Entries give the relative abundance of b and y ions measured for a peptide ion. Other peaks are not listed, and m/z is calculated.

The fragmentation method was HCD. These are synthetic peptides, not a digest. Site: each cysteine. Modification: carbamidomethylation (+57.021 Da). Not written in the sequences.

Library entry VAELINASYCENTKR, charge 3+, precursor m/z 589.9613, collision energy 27
171.113 41 b2
175.119 4 y1
300.155 24 b3
303.214 1 y2
404.193 2 y6^2+
404.262 2 y3
413.239 11 b4
485.724 4 y7^2+
518.305 2 y4
526.324 2 b5
529.240 13 y8^2+
564.759 16 y9^2+
621.780 65 y10^2+
640.366 1 b6
647.347 3 y5
678.322 76 y11^2+
734.864 53 y12^2+
799.386 100 y13^2+
807.378 8 y6
834.904 65 y14^2+
970.441 9 y7
1057.473 15 y8
1128.510 7 y9
1242.553 10 y10
1355.637 2 y11

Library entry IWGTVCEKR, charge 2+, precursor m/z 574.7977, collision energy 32
175.119 11 y1
300.171 15 b2
303.214 7 y2
346.181 1 y5^2+
357.192 2 b3
396.705 2 y6^2+
425.216 9 y7^2+
432.257 2 y3
458.240 1 b4
518.256 30 y8^2+
592.287 13 y4
691.356 11 y5
792.403 10 y6
846.381 1 b7
849.425 100 y7
1035.504 17 y8

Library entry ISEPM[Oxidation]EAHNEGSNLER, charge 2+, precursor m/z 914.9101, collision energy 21
175.119 10 y1
675.342 8 y6
703.297 4 b6
750.331 100 y13^2+
774.334 7 b7
804.385 5 y7
814.852 20 y14^2+
858.368 12 y15^2+
911.393 11 b8
918.428 16 y8
1055.486 15 y9
1126.524 6 y10
1154.478 5 b10
1499.654 5 y13
1654.701 6 b15

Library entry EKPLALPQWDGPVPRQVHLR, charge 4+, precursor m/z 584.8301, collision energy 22
175.119 1 y1
258.145 2 b2
326.705 3 b6^2+
355.198 1 b3
367.893 1 y9^3+
375.231 2 b7^2+
386.900 2 y10^3+
425.262 3 y3
439.261 7 b8^2+
453.275 1 y7^2+
468.282 1 b4
487.269 9 y12^3+
532.300 4 b9^2+
539.319 9 b5
551.336 9 y9^2+
562.306 100 y14^3+
562.310 100 b15^3+
579.846 37 y10^2+
589.814 5 b10^2+
600.001 8 y15^3+
618.325 2 b11^2+
637.360 37 y11^2+
652.403 25 b6
693.725 18 y18^3+
721.401 1 b19^3+
730.399 42 y12^2+
749.456 1 b7
764.912 1 b14^2+
794.429 7 y13^2+
842.955 15 y14^2+
842.962 15 b15^2+
877.514 5 b8
935.016 1 y16^2+

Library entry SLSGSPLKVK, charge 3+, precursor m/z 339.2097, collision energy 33
147.113 100 y1
201.123 28 b2
246.181 28 y2
292.710 30 y5^2+
336.226 6 y6^2+
374.276 27 y3
408.253 3 y8^2+
487.360 25 y4
584.413 40 y5
671.445 5 y6
728.466 6 y7
815.499 3 y8

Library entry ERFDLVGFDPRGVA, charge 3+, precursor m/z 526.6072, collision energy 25
250.153 6 y5^2+
307.666 3 y6^2+
331.169 3 b5^2+
380.703 4 b6^2+
381.201 11 y7^2+
402.246 1 y4
409.214 3 b7^2+
409.711 7 y8^2+
459.246 5 y9^2+
482.748 2 b8^2+
499.299 97 y5
540.261 1 b9^2+
548.246 18 b4
614.326 30 y6
661.330 100 b5
695.349 3 b12^2+
744.883 9 b13^2+
760.399 44 b6
761.394 27 y7
817.420 29 b7
818.416 87 y8
917.484 2 y9
964.489 2 b8
1079.516 4 b9

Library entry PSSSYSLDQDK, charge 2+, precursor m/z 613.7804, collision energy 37
147.113 27 y1
185.092 70 b2
262.140 47 y2
272.124 15 b3
359.156 8 b4
390.198 56 y3
434.706 1 y7^2+
505.225 100 y4
565.254 1 y10^2+
609.251 4 b6
618.309 44 y5
705.341 85 y6
837.362 3 b8
868.405 35 y7
955.437 29 y8
965.421 1 b9
1042.469 47 y9
1129.501 66 y10

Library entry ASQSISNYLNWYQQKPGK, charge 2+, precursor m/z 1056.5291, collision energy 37
147.113 11 y1
159.076 7 b2
204.134 26 y2
287.135 10 b3
301.187 100 y3
374.167 28 b4
429.282 28 y4
557.341 8 y5
685.399 6 y6
688.326 3 b7
813.407 2 y13^2+
848.462 13 y7
851.389 5 b8
1034.542 8 y8
1148.585 9 y9
1261.669 4 y10

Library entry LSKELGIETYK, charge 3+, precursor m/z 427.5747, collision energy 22
147.113 5 y1
201.123 4 b2
206.116 1 y3^2+
229.634 1 b4^2+
270.637 2 y4^2+
286.176 1 b5^2+
310.176 4 y2
314.687 3 b6^2+
327.179 4 y5^2+
329.218 1 b3
355.690 2 y6^2+
371.229 3 b7^2+
411.224 12 y3
412.232 3 y7^2+
435.750 2 b8^2+
458.261 5 b4
540.266 42 y4
540.800 18 y9^2+
571.345 3 b5
584.316 100 y10^2+
628.366 27 b6
653.350 7 y5
710.372 11 y6
741.451 4 b7
823.456 5 y7
952.499 8 y8
971.541 1 b9

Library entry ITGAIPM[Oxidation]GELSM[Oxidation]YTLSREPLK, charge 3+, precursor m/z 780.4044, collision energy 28
147.113 5 y1
215.139 12 b2
272.160 4 b3
343.198 48 b4
357.250 5 y3
456.282 11 b5
893.939 3 y15^2+
942.466 100 y16^2+
999.008 9 y17^2+
999.518 15 b10
1063.037 16 y19^2+
1113.561 10 y20^2+

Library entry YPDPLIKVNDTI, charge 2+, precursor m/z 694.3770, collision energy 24
132.102 6 y1
233.150 14 y2
261.123 27 b2
376.150 82 b3
462.219 6 y4
506.806 17 y9^2+
520.792 3 b9^2+
561.288 6 y5
564.319 18 y10^2+
578.306 23 b10^2+
586.287 7 b5
612.845 76 y11^2+
628.830 45 b11^2+
689.383 36 y6
699.371 43 b6
802.467 12 y7
827.466 7 b7
915.551 6 y8
926.535 8 b8
1012.604 100 y9
1040.578 4 b9
1127.631 39 y10
1155.604 16 b10
1224.683 6 y11
1256.652 5 b11

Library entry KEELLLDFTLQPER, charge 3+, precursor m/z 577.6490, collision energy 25
175.119 6 y1
201.111 10 y3^2+
258.145 1 b2
265.140 2 y4^2+
304.162 1 y2
307.181 1 b5^2+
321.682 8 y5^2+
363.723 1 b6^2+
372.206 6 y6^2+
387.187 2 b3
401.214 100 y3
421.237 3 b7^2+
445.740 5 y7^2+
494.771 2 b8^2+
500.271 7 b4
503.254 1 y8^2+
529.273 72 y4
545.295 17 b9^2+
559.796 1 y9^2+
601.837 2 b10^2+
613.356 29 b5
616.338 1 y10^2+
642.357 50 y5
665.866 1 b11^2+
714.393 1 b12^2+
726.440 17 b6
743.405 26 y6
841.467 35 b7
890.473 7 y7
988.535 15 b8
1005.500 7 y8
1089.583 21 b9
1118.584 1 y9
1202.667 4 b10
1330.725 2 b11